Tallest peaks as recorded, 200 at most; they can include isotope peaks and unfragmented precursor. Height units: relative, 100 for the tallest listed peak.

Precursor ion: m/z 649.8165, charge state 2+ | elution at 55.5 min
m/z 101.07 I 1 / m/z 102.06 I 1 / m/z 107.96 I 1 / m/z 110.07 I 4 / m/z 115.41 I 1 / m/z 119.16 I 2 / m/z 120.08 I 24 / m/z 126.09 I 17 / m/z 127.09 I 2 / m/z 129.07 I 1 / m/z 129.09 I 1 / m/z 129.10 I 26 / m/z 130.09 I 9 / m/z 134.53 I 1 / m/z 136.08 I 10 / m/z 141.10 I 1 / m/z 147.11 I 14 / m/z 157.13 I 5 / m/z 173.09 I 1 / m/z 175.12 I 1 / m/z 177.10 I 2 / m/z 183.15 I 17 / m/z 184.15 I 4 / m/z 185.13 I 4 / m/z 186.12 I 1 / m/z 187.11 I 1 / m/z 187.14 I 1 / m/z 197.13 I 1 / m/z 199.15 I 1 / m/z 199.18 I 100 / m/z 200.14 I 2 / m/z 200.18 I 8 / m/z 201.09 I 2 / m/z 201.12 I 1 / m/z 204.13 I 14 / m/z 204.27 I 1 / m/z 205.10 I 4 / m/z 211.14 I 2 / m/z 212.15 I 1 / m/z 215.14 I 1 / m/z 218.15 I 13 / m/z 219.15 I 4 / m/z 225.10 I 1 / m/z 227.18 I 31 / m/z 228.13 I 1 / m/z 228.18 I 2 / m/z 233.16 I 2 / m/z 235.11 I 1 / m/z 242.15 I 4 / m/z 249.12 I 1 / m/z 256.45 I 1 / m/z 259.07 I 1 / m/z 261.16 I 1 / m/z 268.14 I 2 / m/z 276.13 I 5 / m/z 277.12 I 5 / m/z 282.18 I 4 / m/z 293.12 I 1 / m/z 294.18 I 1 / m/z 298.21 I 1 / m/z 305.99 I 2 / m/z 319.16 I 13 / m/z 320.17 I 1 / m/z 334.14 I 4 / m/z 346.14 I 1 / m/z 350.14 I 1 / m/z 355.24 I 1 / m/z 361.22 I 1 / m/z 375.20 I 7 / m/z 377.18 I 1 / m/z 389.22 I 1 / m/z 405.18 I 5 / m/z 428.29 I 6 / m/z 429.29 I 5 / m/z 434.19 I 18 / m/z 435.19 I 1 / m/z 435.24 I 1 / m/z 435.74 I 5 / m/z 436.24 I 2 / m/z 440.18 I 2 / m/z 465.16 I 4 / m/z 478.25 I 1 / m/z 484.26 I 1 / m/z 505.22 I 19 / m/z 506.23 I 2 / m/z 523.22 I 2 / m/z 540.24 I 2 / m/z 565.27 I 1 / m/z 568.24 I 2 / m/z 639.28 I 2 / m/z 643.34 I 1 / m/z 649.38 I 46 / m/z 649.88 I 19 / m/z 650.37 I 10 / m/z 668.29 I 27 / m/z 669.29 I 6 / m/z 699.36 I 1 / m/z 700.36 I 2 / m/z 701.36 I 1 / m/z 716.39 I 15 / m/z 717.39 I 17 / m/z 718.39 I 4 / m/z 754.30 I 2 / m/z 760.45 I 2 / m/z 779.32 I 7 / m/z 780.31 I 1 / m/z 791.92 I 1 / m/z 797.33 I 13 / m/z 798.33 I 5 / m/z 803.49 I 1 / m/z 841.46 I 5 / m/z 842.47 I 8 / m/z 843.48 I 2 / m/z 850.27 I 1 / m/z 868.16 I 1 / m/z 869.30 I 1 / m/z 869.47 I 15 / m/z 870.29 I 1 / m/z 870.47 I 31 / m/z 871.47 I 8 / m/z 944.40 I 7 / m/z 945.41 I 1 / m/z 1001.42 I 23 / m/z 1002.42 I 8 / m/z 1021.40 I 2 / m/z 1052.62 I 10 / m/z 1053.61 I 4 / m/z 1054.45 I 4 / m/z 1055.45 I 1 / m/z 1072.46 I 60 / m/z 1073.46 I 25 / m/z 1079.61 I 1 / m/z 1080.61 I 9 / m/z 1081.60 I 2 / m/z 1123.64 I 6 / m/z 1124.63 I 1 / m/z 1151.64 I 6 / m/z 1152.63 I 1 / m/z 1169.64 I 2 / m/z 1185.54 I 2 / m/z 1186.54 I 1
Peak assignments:
| m/z | ion |
|---|---|
| 147.11 | y1 |
| 204.13 | y2 |
| 319.16 | y3 |
| 434.19 | y4 |
| 505.22 | y5 |
| 668.29 | y6 |
| 797.33 | y7 |
| 944.40 | y8 |
| 1001.42 | y9 |
| 1072.46 | y10 |
| 1185.54 | y11 |
| 227.18 | b2 |
| 298.21 | b3 |
| 355.24 | b4 |
| 129.10 | y1-H2O |
| 130.09 | y1-NH3 |
| 186.12 | y2-H2O |
| 187.11 | y2-NH3 |
| 779.32 | y7-H2O |
| 780.31 | y7-NH3 |
| 1054.45 | y10-H2O |
| 199.18 | a2 |
| 101.07 | AG-CO internal |
| 129.07 | AG internal |
| 157.13 | IA-CO internal |
| 177.10 | GF-CO internal |
| 185.13 | IA internal |
| 205.10 | GF internal |
| 235.11 | YA internal |
| 242.15 | IAG internal |
| 249.12 | FE-CO internal |
| 276.13 | AGF internal |
| 277.12 | FE internal |
| 293.12 | EY internal |
| 334.14 | GFE internal |
| 350.14 | YAD internal |
| 389.22 | IAGF internal |
| 405.18 | AGFE internal |
| 440.18 | FEY internal |
| 465.16 | YADD internal |
| 102.06 | immonium E |
| 120.08 | immonium F |
| 136.08 | immonium Y |
| 200.18 | a2 13C |
| 228.18 | b2 13C |
| 320.17 | y3 13C |
| 506.23 | y5 13C |
| 669.29 | y6 13C |
| 798.33 | y7 13C |
| 945.41 | y8 13C |
| 1002.42 | y9 13C |
| 1055.45 | y10-H2O 13C |
| 1073.46 | y10 13C |
| 1186.54 | y11 13C |
Possible sequences:
- IIAGFEYADDGK, probability 99%
Modified residues: none; Chemical formula: C59H87N13O20; Monoisotopic mass: 1297.6190 Da; Mass error: -0.5 ppm; Bonds covered: 11 of 11; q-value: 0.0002; Source protein: Spermidine/putrescine import ATP-binding protein PotA (potA, Q18AM3); Species: Clostridioides difficile; Order taken from the database: none

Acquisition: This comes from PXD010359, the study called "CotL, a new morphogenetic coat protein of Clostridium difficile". Organism(s): Clostridioides difficile 630. Experimental condition: strain: 630; material: spores; extract: total spore proteins, urea 8 M. Proteolytic enzyme: trypsin. For these measurements the instrument was Q Exactive HF and fragmentation was done by HCD.